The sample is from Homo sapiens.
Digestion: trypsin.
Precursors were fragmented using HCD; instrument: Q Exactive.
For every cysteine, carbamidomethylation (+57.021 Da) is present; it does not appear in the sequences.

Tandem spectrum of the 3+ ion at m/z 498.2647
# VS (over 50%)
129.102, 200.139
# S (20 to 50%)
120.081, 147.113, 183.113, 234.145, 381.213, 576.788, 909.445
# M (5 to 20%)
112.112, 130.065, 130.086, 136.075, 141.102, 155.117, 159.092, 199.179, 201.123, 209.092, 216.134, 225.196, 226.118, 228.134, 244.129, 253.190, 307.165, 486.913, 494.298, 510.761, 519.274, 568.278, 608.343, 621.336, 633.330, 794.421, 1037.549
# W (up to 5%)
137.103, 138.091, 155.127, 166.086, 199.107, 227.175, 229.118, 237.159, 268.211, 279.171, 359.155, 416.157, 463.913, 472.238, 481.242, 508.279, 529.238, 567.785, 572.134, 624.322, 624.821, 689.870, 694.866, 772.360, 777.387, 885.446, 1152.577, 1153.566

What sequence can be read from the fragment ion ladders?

The neutral mass is 1491.772 Da for the 3+ precursor at m/z 498.2647.

For the y series, read from the C-terminus and start from water plus a proton (19.018):
y1 147.113: +128.095 = K
y2 234.145: +87.032 = S
y3 381.213: +147.068 = F
y4 494.298: +113.085 = L/I
y5 608.343: +114.045 = N
y6 794.421: +186.078 = W
y7 909.445: +115.024 = D
y8 1037.549: +128.104 = K
y9 1152.577: +115.028 = D
From the last y ion up to MH+: 340.20 = a gap, not read here

The b series goes from the N-terminus, and its starting value is a proton (1.007):
b2 228.134: +227.127 = a gap that fits A + R, or L/I + N, or Q + V (order open)
b? 885.446: +657.312 = a gap, not read here

Between the cleavages of b 228.134 and y 1152.577, by the precursor mass: 113.08 = L/I

So far the sequence reads [gap 227.127]LDKDWNLFSK, with masses in place of the unread parts. L stands for leucine or isoleucine, which have the same mass.

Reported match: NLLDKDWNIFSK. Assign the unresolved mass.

The gap of 227.127 is NL, calculated 227.127.
Total: 1491.772 Da calculated, 1491.772 Da from the precursor.

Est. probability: 99%
Matched peaks: 200.139 a2; 129.102 y1-H2O; 120.081 imm. F; 234.145 y2; 381.213 y3; 576.788 y9++; 147.113 y1; 909.445 y7; 633.330 y10++; 228.134 b2; 519.274 y8++; 130.086 y1-NH3; 794.421 y6; 608.343 y5; 244.129 internal DK; 494.298 y4; 159.092 imm. W; 216.134 y2-H2O; 201.123 internal LD-CO; 510.761 y8-NH3++; 568.278 y9-NH3++; 199.179 internal LL-CO; 1037.549 y8; 359.155 internal DKD; 567.785 y9-H2O++; 229.118 internal LD; 1152.577 y9; 689.870 y11++; 624.821 y10-NH3++; 624.322 y10-H2O++; 472.238 internal LDKD; 529.238 internal DWNI; 227.175 internal LL; 416.157 internal DWN; 885.446 b7; 777.387 y6-NH3